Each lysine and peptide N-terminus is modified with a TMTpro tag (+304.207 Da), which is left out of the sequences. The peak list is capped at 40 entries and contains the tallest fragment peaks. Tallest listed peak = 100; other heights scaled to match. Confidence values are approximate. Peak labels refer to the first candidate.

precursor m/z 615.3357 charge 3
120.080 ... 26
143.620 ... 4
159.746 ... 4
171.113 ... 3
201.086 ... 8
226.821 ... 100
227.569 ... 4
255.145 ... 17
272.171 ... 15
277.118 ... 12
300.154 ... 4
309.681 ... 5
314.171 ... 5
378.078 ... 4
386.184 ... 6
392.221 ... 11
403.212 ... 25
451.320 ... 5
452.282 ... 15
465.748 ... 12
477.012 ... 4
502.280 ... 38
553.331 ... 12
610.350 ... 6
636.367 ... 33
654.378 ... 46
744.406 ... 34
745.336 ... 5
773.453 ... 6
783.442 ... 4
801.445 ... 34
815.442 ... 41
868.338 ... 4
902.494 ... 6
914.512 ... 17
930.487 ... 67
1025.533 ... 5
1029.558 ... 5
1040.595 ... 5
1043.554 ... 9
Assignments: [(272.171, "y2"), (403.212, "y3"), (502.280, "y4"), (744.406, "y6"), (815.442, "y7"), (914.512, "y8"), (1043.554, "y9"), (452.282, "b1"), (553.331, "b2"), (654.378, "b3"), (801.445, "b4"), (930.487, "b5"), (1029.558, "b6"), (255.145, "y2-NH3"), (386.184, "y3-NH3"), (636.367, "b3-H2O"), (783.442, "b4-H2O"), (773.453, "a4"), (902.494, "a5"), (171.113, "int VA"), (201.086, "int AE"), (277.118, "int FE"), (300.154, "int EVA"), (314.171, "int AEL"), (120.080, "immonium F")]
Proposed peptide: FTTFEVAELVMPR
Assignment confidence: 99%
Close rivals: nothing close
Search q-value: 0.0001; Residues whose order the peaks leave open: E8-L9, P12-R13

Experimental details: The peptides come from proteins digested with trypsin. Acquisition instrument: Orbitrap Fusion Lumos.